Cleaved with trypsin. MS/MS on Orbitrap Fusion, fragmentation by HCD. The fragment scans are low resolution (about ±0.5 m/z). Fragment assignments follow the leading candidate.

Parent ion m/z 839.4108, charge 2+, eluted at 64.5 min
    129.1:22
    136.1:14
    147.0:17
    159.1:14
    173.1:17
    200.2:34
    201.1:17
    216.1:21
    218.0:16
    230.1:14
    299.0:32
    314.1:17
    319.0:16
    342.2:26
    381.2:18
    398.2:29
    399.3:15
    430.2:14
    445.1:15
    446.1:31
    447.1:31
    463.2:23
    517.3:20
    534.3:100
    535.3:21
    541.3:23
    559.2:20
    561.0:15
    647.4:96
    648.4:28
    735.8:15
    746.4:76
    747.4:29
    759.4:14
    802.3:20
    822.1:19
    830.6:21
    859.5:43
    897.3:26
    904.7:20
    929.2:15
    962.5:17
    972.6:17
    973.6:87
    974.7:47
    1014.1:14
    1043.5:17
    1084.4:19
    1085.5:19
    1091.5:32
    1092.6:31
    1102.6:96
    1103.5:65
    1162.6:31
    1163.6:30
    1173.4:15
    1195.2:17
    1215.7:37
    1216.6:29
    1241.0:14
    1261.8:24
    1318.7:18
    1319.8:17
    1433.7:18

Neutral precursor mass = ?
Applying (m/z − 1.00728) × 2 yields 1676.807 Da.

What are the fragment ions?
- 534.3: y5
- 1102.6: y10
- 647.4: y6
- 973.6: y9
- 746.4: y7
- 1103.5: y10 M+1
- 974.7: y9 M+1
- 859.5: y8
- 1215.7: y11
- 447.1: y4
- 446.1: b5-NH3
- 747.4: y7 M+1
- 1216.6: y11 M+1
- 648.4: y6 M+1
- 342.2: b4-H2O
- 463.2: b5
- 129.1: y1-H2O
- 830.6: precursor-H2O++
- 535.3: y5 M+1
- 802.3: b8-NH3
- 517.3: y5-NH3
- 559.2: b6-NH3
- 1085.5: y10-NH3
- 1318.7: y12
- 147.0: y1
- 1319.8: y12 M+1
- 218.0: a3
- 445.1: b5-H2O
- 430.2: y4-NH3 or y8++

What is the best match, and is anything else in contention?
SGTNCLENLVISNGEK (prob. 99%)

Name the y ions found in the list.
y1, y4, y5, y6, y7, y8, y9, y10, y11 and y12.